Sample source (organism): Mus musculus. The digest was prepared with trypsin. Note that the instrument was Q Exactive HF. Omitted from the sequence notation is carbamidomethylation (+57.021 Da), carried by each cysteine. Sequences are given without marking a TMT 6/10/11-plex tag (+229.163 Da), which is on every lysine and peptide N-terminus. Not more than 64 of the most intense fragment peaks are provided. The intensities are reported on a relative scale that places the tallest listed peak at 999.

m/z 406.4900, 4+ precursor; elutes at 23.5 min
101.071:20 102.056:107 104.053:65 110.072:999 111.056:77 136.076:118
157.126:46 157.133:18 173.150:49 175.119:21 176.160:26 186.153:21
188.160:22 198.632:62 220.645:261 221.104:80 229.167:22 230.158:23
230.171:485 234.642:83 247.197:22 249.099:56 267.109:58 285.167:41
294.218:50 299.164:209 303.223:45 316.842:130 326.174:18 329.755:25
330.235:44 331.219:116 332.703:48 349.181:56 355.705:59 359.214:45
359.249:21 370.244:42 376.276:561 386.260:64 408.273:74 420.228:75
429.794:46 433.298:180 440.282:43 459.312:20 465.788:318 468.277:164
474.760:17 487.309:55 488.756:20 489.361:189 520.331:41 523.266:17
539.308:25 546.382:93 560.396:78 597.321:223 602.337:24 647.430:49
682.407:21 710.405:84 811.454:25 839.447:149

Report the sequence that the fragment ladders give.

The precursor appears at m/z 406.4900 with charge 4+; its neutral mass is 1621.931 Da.

The y series is read from the C-terminus and starts from water plus a proton (19.018):
y1 376.276: +357.258 = K(+229.16)
y2 489.361: +113.085 = L/I
y3 560.396: +71.035 = A
y4 647.430: +87.034 = S
Difference between MH+ and the last y ion: 975.51 = a gap of unknown composition

From the N-terminus, the b series, with one proton (1.007) as its origin:
b1 331.219: +330.212 = T with the terminal +229.16
b2 468.277: +137.058 = H
b3 597.321: +129.044 = E
b4 710.405: +113.084 = L/I
b5 839.447: +129.042 = E

Across the two ladders, b 839.447 to the complement of y 647.430: 137.07 = H

Match: THELEHSAIK, calculated mass 1621.919 Da. These steps cannot tell L from I.

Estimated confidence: secure
Fragment assignments:
mz,ion
376.28,y1
489.36,y2
560.40,y3
647.43,y4
331.22,b1
468.28,b2
234.64,b2^2
597.32,b3
299.16,b3^2
710.41,b4
355.71,b4^2
839.45,b5
420.23,b5^2
488.76,b6^2
326.17,b6^3
359.25,y1-NH3
523.27,b7-H2O^2
303.22,a1
440.28,a2
682.41,a4
811.45,a5
249.10,int HE-H2O
267.11,int HE
102.06,Imm-E
110.07,Imm-H
230.17,tag ion